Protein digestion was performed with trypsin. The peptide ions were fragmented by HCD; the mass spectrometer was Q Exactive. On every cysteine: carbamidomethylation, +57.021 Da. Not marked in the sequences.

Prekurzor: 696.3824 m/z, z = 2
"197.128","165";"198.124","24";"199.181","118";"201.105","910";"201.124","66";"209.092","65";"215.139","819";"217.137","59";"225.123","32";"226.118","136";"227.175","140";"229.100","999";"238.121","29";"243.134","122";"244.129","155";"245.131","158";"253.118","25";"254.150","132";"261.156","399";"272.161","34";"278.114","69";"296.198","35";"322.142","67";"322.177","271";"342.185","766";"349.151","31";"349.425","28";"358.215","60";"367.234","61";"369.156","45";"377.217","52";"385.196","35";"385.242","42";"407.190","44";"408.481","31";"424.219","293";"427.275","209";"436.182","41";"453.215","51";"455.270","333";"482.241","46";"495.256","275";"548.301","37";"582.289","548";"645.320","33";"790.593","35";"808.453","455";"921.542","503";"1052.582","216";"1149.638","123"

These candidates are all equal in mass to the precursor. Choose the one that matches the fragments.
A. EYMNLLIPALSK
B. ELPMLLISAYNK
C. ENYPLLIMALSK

Option B, ELPMLLISAYNK.

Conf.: 0.99
Assigned peaks:
y2: 261.16
y3: 424.22
y4: 495.26
y5: 582.29
y7: 808.45
y8: 921.54
y9: 1052.58
y10: 1149.64
b2: 243.13
y2-NH3: 244.13
y3-NH3: 407.19
b2-H2O: 225.12
b3-H2O: 322.18
b4-H2O: 453.22
a2: 215.14
int. LL-CO: 199.18
int. PM-CO: 201.11
int. IS: 201.12
int. ML-CO: 217.14
int. LL: 227.18
int. PM: 229.10
int. ML: 245.13
int. ISA-H2O: 254.15
int. ISA: 272.16
int. YN: 278.11
int. SAY: 322.14
int. LPM: 342.19
int. AYN: 349.15
int. MLL: 358.22
int. LISA: 385.24
int. SAYN: 436.18
int. LPML: 455.27